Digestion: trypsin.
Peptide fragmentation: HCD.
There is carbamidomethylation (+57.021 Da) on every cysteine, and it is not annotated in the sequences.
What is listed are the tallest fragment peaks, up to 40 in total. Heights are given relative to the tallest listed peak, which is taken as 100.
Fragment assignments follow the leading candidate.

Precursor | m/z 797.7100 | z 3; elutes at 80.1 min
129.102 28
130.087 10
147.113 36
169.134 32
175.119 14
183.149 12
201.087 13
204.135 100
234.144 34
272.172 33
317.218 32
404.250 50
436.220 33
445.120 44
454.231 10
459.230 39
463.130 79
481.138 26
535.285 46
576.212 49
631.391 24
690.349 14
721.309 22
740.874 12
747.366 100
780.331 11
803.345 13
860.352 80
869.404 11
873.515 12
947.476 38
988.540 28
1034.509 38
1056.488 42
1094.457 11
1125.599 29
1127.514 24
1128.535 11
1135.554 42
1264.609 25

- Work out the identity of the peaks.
  * 147.11 = y1
* 234.14 = y2
* 404.25 = y4
* 690.35 = y7
* 747.37 = y8
* 947.48 = y10
* 1034.51 = y11
* 1135.55 = y12
* 1264.61 = y13
* 459.23 = b4
* 803.35 = b7
* 1056.49 = b10
* 1127.51 = b11
* 129.10 = y1-H2O
* 130.09 = y1-NH3
* 201.09 = AE internal

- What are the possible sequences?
  RQSSPSCGPVAETSSIGNGDGISK (firm)

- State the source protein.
  Mitogen-activated protein kinase kinase kinase kinase 5 (MAP4K5, Q9Y4K4), residues 431 to 454.

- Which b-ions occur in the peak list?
  b4, b7, b10 and b11.

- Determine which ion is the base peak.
  Ion: y8. m/z: 747.366. Corresponds to the last 8 residues (GNGDGISK), charge 1+.

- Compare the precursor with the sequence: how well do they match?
  The theoretical value, m/z 797.7117, yields a relative error of -2.1 ppm.